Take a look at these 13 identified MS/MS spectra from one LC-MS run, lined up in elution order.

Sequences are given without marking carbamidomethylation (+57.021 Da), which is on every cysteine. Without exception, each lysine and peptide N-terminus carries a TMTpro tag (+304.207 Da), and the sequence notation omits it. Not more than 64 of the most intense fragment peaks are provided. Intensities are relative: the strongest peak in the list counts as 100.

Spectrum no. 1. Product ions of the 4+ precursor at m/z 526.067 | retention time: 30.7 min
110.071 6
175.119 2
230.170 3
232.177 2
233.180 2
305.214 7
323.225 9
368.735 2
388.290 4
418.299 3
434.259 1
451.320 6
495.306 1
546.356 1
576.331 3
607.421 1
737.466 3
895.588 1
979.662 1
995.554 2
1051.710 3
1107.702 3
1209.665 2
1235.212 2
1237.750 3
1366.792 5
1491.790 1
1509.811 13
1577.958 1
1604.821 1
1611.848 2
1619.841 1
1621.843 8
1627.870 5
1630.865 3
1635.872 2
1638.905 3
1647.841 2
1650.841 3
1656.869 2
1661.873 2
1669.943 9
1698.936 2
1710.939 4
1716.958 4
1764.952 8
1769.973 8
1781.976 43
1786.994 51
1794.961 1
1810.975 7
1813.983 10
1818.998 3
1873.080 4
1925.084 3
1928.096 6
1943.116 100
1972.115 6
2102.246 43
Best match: LQKEEEERK (prob. 90%)
Species: Rattus norvegicus; Precursor neutral mass: 2100.239 Da
Annotated peaks: 451.320 [y1], 607.421 [y2], 368.735 [y3++], 418.299 [b1], 546.356 [b2], 1107.702 [b4], 305.214 [intact tag]

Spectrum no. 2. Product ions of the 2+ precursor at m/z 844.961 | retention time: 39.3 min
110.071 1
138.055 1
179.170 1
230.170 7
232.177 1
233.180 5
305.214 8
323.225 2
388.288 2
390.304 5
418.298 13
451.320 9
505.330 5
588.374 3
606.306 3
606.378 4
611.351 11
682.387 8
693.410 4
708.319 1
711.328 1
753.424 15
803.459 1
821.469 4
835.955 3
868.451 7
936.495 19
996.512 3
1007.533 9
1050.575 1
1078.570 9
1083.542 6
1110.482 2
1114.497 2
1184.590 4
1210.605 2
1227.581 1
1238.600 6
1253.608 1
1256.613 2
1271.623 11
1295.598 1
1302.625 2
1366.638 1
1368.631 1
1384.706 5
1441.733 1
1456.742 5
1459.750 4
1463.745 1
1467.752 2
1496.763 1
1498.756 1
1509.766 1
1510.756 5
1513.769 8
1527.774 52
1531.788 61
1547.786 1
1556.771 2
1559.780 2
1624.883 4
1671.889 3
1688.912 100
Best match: LSTSQDAACK (prob. 99%)
Precursor neutral mass: 1687.907 Da
Annotated peaks: 451.320 [y1], 611.351 [y2], 682.387 [y3], 753.424 [y4], 868.451 [y5], 996.512 [y6], 1083.542 [y7], 1184.590 [y8], 1271.623 [y9], 418.298 [b1], 505.330 [b2], 606.378 [b3], 693.410 [b4], 821.469 [b5], 936.495 [b6], 1007.533 [b7], 1078.570 [b8], 1238.600 [b9], 1253.608 [y9-H2O], 803.459 [b5-H2O], 390.304 [a1], 1050.575 [a8], 1210.605 [a9], 835.955 [precursor-H2O++], 1688.912 [precursor], 305.214 [intact tag]

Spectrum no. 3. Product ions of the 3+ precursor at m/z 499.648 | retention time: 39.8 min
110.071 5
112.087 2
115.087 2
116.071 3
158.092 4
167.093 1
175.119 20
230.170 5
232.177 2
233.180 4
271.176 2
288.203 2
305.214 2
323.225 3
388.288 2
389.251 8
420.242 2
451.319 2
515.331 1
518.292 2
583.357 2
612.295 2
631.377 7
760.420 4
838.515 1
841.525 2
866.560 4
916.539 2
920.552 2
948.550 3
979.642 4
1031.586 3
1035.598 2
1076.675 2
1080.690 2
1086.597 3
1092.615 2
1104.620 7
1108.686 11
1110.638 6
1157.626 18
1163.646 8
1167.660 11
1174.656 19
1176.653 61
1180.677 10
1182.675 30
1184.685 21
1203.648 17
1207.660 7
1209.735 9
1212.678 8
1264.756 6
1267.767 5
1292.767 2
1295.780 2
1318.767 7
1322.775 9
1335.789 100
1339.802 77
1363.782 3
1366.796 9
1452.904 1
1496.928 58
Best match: KELETLR (prob. 90%)
Precursor neutral mass: 1495.922 Da
Annotated peaks: 175.119 [y1], 288.203 [y2], 389.251 [y3], 518.292 [y4], 631.377 [y5], 760.420 [y6], 866.560 [b2], 979.642 [b3], 1108.686 [b4], 1209.735 [b5], 158.092 [y1-NH3], 271.176 [y2-NH3], 1080.690 [a4], 1496.928 [precursor], 112.087 [R-NH3 immonium], 305.214 [intact tag]

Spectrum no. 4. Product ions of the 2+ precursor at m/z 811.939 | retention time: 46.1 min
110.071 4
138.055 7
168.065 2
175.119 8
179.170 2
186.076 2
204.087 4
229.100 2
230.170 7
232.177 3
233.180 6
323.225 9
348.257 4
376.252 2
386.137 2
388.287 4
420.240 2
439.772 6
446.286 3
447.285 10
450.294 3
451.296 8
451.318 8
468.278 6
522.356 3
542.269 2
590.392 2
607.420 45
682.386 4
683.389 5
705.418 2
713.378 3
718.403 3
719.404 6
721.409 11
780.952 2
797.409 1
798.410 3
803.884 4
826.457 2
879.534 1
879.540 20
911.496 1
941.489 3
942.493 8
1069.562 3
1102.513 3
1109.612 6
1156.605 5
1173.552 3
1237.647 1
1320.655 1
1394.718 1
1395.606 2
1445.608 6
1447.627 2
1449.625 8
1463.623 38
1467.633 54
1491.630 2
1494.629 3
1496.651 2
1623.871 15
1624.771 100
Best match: YSGTLDCAK (prob. 90%)
Species: Rattus norvegicus; Precursor neutral mass: 1621.863 Da
Annotated peaks: 451.318 [y1], 522.356 [y2], 682.386 [y3], 797.409 [y4], 468.278 [b1], 713.378 [b4], 826.457 [b5], 941.489 [b6]

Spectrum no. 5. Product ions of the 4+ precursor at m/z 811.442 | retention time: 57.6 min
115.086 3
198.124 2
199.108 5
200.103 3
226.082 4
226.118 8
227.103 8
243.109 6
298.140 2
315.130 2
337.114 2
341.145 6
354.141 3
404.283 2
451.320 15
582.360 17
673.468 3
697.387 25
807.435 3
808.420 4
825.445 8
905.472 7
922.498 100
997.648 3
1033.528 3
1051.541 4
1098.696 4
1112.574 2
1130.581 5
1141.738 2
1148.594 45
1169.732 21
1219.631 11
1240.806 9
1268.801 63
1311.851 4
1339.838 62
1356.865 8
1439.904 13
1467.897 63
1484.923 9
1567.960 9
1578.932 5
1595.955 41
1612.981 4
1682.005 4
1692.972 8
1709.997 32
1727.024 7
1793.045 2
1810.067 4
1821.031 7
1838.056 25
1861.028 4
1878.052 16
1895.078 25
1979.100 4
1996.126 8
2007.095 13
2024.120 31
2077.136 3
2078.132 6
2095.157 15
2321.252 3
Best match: VLRPQVTAVAQQNQGEAPEPQDMK (prob. 99%)
Precursor neutral mass: 3241.739 Da
Annotated peaks: 451.320 [y1], 582.360 [y2], 697.387 [y3], 825.445 [y4], 922.498 [y5], 1051.541 [y6], 1148.594 [y7], 1219.631 [y8], 404.283 [b1], 673.468 [b3], 997.648 [b6], 1098.696 [b7], 1169.732 [b8], 1268.801 [b9], 1339.838 [b10], 1467.897 [b11], 1595.955 [b12], 1709.997 [b13], 1838.056 [b14], 1895.078 [b15], 2024.120 [b16], 2095.157 [b17], 2321.252 [b19], 807.435 [y4-H2O], 808.420 [y4-NH3], 905.472 [y5-NH3], 1033.528 [y6-H2O], 1130.581 [y7-H2O], 1578.932 [b12-NH3], 1692.972 [b13-NH3], 1821.031 [b14-NH3], 1878.052 [b15-NH3], 2007.095 [b16-NH3], 2077.136 [b17-H2O], 2078.132 [b17-NH3], 1141.738 [a8], 1240.806 [a9], 1311.851 [a10], 1439.904 [a11], 1567.960 [a12], 1682.005 [a13], 1810.067 [a14], 1996.126 [a16], 198.124 [int PQ-CO], 199.108 [int PE-CO], 200.103 [int AQ], 226.118 [int PQ], 227.103 [int PE], 243.109 [int QN], 298.140 [int EAP], 315.130 [int QGE], 341.145 [int PQD]

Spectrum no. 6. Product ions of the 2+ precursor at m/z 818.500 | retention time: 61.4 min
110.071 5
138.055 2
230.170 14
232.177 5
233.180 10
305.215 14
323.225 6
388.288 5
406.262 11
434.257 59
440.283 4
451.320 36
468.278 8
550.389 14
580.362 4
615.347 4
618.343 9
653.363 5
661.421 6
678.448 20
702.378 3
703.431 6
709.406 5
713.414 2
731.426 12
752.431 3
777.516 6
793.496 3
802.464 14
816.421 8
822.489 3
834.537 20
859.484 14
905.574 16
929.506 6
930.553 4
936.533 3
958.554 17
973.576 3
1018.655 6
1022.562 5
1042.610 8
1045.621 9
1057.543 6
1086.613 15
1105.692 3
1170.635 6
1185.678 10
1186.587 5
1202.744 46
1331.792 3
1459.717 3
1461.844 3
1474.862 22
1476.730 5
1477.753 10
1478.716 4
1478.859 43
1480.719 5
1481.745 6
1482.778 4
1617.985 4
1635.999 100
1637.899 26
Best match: EPSLAGVQVK (prob. 99%)
Species: Rattus norvegicus; Precursor neutral mass: 1634.985 Da
Annotated peaks: 451.320 [y1], 550.389 [y2], 678.448 [y3], 777.516 [y4], 834.537 [y5], 905.574 [y6], 1018.655 [y7], 1105.692 [y8], 1202.744 [y9], 434.257 [b1], 618.343 [b3], 731.426 [b4], 802.464 [b5], 859.484 [b6], 958.554 [b7], 1086.613 [b8], 1185.678 [b9], 661.421 [y3-NH3], 713.414 [b4-H2O], 406.262 [a1], 703.431 [a4], 930.553 [a7], 1635.999 [precursor], 305.215 [intact tag]
Further peaks fit a co-eluting peptide: YFSNIEEK, charge 2, m/z 819.46; its peaks: 580.362 [y2], 615.347 [b2], 702.378 [b3], 709.406 [y3], 816.421 [b4], 822.489 [y4], 929.506 [b5], 936.533 [y5], 1170.635 [y7]

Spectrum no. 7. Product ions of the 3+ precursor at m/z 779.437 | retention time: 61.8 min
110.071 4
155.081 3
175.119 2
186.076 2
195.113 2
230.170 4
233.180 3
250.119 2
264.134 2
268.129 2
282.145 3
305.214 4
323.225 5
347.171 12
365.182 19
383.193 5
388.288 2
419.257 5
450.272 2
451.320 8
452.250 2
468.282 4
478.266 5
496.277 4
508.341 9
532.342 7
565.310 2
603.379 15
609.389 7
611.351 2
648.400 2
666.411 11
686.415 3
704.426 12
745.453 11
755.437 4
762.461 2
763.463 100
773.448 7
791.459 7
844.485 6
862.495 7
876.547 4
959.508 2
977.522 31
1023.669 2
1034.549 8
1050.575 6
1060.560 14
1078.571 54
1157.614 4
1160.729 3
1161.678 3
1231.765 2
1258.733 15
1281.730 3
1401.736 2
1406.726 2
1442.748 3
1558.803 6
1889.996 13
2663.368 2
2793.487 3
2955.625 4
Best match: NLATSADTPPSTIPGTGK (prob. 99%)
Precursor neutral mass: 2335.289 Da
Annotated peaks: 451.320 [y1], 508.341 [y2], 609.389 [y3], 666.411 [y4], 763.463 [y5], 876.547 [y6], 1161.678 [y9], 1258.733 [y10], 419.257 [b1], 532.342 [b2], 603.379 [b3], 704.426 [b4], 791.459 [b5], 862.495 [b6], 977.522 [b7], 1078.571 [b8], 648.400 [y4-H2O], 745.453 [y5-H2O], 686.415 [b4-H2O], 844.485 [b6-H2O], 1060.560 [b8-H2O], 1157.614 [b9-H2O], 1442.748 [b12-H2O], 1050.575 [a8], 155.081 [int PG], 195.113 [int PP], 264.134 [int PPS-H2O], 282.145 [int PPS], 383.193 [int TPPS], 496.277 [int PPSTI], 305.214 [intact tag]

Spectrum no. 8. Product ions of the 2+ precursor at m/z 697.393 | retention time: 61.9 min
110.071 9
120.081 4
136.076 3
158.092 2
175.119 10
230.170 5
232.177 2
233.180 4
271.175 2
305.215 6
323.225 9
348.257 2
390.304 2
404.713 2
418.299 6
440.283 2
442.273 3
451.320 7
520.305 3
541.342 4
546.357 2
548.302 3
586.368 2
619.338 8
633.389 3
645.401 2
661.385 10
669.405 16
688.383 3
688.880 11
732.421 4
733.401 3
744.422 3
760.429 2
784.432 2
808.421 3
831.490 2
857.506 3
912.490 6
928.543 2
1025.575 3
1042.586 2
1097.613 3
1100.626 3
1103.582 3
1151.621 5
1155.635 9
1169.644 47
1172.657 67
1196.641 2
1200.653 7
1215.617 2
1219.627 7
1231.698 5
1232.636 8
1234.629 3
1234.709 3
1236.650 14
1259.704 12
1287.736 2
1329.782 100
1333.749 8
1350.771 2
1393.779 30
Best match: LQDM[+15.9949]LANLR (prob. 90%)
Precursor neutral mass: 1392.771 Da
Annotated peaks: 175.119 [y1], 586.368 [y5], 733.401 [y6], 418.299 [b1], 546.357 [b2], 661.385 [b3], 808.421 [b4], 158.092 [y1-NH3], 271.175 [y2-NH3], 669.405 [y6-CH4SO], 784.432 [y7-CH4SO], 912.490 [y8-CH4SO], 744.422 [b4-CH4SO], 857.506 [b5-CH4SO], 928.543 [b6-CH4SO], 1042.586 [b7-CH4SO], 390.304 [a1], 633.389 [a3], 688.383 [precursor-H2O++], 688.880 [precursor-NH3++], 1393.779 [precursor], 305.215 [intact tag]

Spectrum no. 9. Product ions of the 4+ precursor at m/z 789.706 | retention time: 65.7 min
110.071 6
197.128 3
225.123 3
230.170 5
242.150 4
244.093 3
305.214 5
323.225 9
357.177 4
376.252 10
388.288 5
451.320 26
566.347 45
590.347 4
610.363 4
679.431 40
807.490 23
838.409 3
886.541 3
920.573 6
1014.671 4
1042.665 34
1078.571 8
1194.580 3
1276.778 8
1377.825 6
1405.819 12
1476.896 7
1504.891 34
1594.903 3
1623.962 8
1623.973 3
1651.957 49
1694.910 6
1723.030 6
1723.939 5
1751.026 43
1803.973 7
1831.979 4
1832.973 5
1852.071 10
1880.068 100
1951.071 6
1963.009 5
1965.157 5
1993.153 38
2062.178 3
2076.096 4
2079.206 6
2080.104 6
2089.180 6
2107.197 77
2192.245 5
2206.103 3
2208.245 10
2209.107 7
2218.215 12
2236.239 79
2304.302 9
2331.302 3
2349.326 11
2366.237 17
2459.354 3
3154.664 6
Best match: APHKPHEVFVELNELQLDK (prob. 99%)
Species: Rattus norvegicus; Precursor neutral mass: 3154.795 Da
Annotated peaks: 451.320 [y1], 566.347 [y2], 679.431 [y3], 807.490 [y4], 920.573 [y5], 376.252 [b1], 610.363 [b3], 1042.665 [b4], 1276.778 [b6], 1405.819 [b7], 1504.891 [b8], 1651.957 [b9], 1751.026 [b10], 1880.068 [b11], 1993.153 [b12], 2107.197 [b13], 2236.239 [b14], 2349.326 [b15], 2089.180 [b13-H2O], 2218.215 [b14-H2O], 2331.302 [b15-H2O], 2459.354 [b16-H2O], 1014.671 [a4], 1377.825 [a7], 1476.896 [a8], 1623.962 [a9], 1723.030 [a10], 1852.071 [a11], 1965.157 [a12], 2079.206 [a13], 2208.245 [a14], 242.150 [int LQ], 244.093 [int NE], 357.177 [int ELN], 110.071 [H immonium], 305.214 [intact tag]

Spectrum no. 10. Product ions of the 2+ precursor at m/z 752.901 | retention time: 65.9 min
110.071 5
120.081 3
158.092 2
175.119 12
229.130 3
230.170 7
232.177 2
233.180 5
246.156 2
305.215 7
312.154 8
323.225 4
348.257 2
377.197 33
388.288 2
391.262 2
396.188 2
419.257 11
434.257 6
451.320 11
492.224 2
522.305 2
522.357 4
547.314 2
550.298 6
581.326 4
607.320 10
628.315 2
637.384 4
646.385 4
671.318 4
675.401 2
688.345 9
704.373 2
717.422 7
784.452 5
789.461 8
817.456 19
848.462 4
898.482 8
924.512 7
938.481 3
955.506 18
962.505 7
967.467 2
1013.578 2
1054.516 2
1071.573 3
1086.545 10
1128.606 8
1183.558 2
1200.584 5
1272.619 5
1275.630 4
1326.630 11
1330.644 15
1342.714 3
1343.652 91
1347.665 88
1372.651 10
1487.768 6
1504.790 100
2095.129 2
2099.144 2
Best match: NMGPLPVDMAR (prob. 99%)
Precursor neutral mass: 1503.787 Da
Annotated peaks: 175.119 [y1], 246.156 [y2], 377.197 [y3], 492.224 [y4], 688.345 [y6], 898.482 [y8], 955.506 [y9], 1086.545 [y10], 419.257 [b1], 550.298 [b2], 607.320 [b3], 704.373 [b4], 817.456 [b5], 1013.578 [b7], 1128.606 [b8], 158.092 [y1-NH3], 229.130 [y2-NH3], 671.318 [y6-NH3], 938.481 [y9-NH3], 391.262 [a1], 522.305 [a2], 789.461 [a5], 1504.790 [precursor], 312.154 [int PVD], 305.215 [intact tag]

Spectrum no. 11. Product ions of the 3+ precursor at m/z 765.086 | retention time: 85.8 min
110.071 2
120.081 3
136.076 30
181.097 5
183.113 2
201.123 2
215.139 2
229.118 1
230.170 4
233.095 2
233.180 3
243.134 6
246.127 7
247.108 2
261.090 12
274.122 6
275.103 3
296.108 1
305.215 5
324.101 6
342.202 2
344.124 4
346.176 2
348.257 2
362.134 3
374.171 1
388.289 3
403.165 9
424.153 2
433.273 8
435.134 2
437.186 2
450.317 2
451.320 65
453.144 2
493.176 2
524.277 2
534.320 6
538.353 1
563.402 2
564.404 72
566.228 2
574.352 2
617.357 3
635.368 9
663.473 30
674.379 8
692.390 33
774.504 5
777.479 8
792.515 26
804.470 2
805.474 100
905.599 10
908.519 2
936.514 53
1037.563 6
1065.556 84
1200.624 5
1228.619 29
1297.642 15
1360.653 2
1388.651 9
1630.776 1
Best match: QTTGLMEYCLEVIK (prob. 99%)
Species: Rattus norvegicus; Precursor neutral mass: 2292.236 Da
Annotated peaks: 451.320 [y1], 564.404 [y2], 663.473 [y3], 792.515 [y4], 905.599 [y5], 433.273 [b1], 534.320 [b2], 635.368 [b3], 692.390 [b4], 805.474 [b5], 936.514 [b6], 1065.556 [b7], 1228.619 [b8], 1388.651 [b9], 1630.776 [b11], 774.504 [y4-H2O], 617.357 [b3-H2O], 674.379 [b4-H2O], 777.479 [a5], 908.519 [a6], 1037.563 [a7], 1200.624 [a8], 1360.653 [a9], 201.123 [int EV-CO], 215.139 [int LE-CO], 229.118 [int EV], 233.095 [int ME-CO], 243.134 [int LE], 246.127 [int CL-CO], 261.090 [int ME], 274.122 [int CL], 296.108 [int YC-CO], 324.101 [int YC], 342.202 [int LEV], 374.171 [int LME], 403.165 [int CLE], 424.153 [int MEY], 435.134 [int EYC-H2O], 437.186 [int YCL], 453.144 [int EYC], 566.228 [int EYCL], 136.076 [Y immonium], 305.215 [intact tag]

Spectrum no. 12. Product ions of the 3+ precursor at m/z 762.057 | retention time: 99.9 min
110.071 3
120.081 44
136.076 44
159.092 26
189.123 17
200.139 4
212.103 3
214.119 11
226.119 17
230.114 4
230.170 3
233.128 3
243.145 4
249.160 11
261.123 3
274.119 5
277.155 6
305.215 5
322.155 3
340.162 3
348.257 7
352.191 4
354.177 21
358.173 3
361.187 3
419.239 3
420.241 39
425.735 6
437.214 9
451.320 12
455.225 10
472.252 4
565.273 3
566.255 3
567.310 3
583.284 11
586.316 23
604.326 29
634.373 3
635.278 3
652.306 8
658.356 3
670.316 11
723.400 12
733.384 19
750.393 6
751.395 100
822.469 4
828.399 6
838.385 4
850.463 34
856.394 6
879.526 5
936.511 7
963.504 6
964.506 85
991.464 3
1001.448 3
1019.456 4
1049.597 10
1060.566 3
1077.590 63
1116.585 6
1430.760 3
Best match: DPSFVNIPQQTQSWYLG (prob. 99%)
Precursor neutral mass: 2283.149 Da
Annotated peaks: 189.123 [y2], 352.191 [y3], 420.241 [b1], 604.326 [b3], 751.395 [b4], 850.463 [b5], 964.506 [b6], 1077.590 [b7], 1430.760 [b10], 586.316 [b3-H2O], 733.384 [b4-H2O], 1060.566 [b7-NH3], 723.400 [a4], 822.469 [a5], 936.511 [a6], 1049.597 [a7], 212.103 [int QT-H2O], 214.119 [int VN], 226.119 [int PQ], 230.114 [int QT], 249.160 [int YL-CO], 274.119 [int SW], 277.155 [int YL], 340.162 [int QQT-H2O], 354.177 [int PQQ], 358.173 [int QQT], 361.187 [int FVN], 455.225 [int PQQT], 583.284 [int PQQTQ], 658.356 [int PSFVNI], 670.316 [int PQQTQS], 120.081 [F immonium], 136.076 [Y immonium], 159.092 [W immonium], 305.215 [intact tag]

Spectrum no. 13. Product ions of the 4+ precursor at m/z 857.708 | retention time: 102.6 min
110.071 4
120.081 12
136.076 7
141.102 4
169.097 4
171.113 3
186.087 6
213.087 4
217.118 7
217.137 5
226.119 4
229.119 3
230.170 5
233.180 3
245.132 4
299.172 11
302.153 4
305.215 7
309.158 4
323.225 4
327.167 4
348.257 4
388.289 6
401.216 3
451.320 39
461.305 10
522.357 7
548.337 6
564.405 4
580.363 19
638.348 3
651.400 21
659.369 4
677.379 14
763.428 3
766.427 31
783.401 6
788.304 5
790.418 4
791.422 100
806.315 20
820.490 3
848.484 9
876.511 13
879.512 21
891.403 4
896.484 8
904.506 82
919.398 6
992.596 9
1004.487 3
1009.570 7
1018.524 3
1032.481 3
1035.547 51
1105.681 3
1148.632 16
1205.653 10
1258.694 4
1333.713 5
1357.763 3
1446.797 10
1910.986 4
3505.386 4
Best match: GVSENIMLGQLAPAGTGCFDLLLDAEK (prob. 99%)
Precursor neutral mass: 3426.803 Da
Annotated peaks: 451.320 [y1], 580.363 [y2], 651.400 [y3], 766.427 [y4], 879.512 [y5], 992.596 [y6], 1105.681 [y7], 1910.986 [y15], 461.305 [b2], 548.337 [b3], 677.379 [b4], 791.422 [b5], 904.506 [b6], 1035.547 [b7], 1148.632 [b8], 1205.653 [b9], 1333.713 [b10], 1446.797 [b11], 659.369 [b4-H2O], 1018.524 [b7-NH3], 763.428 [a5], 876.511 [a6], 141.102 [int AP-CO], 169.097 [int AP], 171.113 [int LG], 186.087 [int GQ], 217.137 [int IM-CO], 226.119 [int PAG], 229.119 [int DL], 245.132 [int IM], 299.172 [int LGQ], 302.153 [int MLG], 327.167 [int PAGT], 120.081 [F immonium], 305.215 [intact tag]

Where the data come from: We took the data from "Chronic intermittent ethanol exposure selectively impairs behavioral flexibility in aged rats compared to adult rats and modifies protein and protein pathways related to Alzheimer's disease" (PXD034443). The sample material stems from Rattus norvegicus. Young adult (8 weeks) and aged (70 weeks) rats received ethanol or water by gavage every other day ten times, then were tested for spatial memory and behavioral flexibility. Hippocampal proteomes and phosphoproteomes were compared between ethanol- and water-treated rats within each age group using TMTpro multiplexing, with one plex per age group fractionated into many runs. Sample details: material: hippocampus; time: aged (70 weeks old at start); tmt mix: ethanol gavage and water gavage rats; fraction: 4. Proteins were cut into peptides with trypsin. MS instrument: Q Exactive HF.